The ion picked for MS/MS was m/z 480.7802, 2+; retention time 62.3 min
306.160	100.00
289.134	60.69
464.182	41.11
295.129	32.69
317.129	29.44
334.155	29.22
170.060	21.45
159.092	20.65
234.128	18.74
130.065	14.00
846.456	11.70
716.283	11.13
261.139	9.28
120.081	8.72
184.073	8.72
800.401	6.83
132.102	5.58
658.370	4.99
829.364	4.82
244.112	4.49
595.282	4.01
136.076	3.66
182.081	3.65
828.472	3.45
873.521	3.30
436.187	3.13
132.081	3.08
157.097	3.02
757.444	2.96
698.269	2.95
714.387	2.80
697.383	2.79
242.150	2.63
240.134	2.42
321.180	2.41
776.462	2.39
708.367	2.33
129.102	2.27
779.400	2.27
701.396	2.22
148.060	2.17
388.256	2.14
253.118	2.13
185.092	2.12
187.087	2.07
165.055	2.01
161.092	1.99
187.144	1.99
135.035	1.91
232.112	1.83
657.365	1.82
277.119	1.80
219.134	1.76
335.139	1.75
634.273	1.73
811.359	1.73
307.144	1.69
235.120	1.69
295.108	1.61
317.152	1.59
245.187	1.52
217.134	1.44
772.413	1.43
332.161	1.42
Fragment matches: 132.102 -> y1 +L, 388.256 -> y3 +KQ, 776.462 -> y6 +FLQ, 873.521 -> y7 +P, 185.092 -> b2 +SP, 332.161 -> b3 +F, 701.396 -> b6 +LQK, 242.150 -> y2-18, 157.097 -> a2, 120.081 -> imm. F
Likeliest peptide: SPFLQKQL
Reliability: 0.85
Other possibilities: something else 0.15
Modifications: none | Calculated monoisotopic mass: 959.5440 Da | Error: +1.9 ppm | Cleavages seen: 6 of 7 | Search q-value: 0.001 | Source protein: Drebrin-like protein (DBNL, Q9UJU6) | Protein positions: 283-290 | Taxon: Homo sapiens | Order not fixed by the main ion series: L4-Q5

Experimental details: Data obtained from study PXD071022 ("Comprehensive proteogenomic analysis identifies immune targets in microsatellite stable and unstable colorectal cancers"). The sample comes from Homo sapiens. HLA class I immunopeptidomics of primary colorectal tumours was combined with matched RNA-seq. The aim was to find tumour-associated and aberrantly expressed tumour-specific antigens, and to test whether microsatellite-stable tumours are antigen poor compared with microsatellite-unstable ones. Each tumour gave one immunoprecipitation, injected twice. No enzymatic digestion preceded the measurement of these peptides. Mass spectrometer used: Orbitrap Ascend.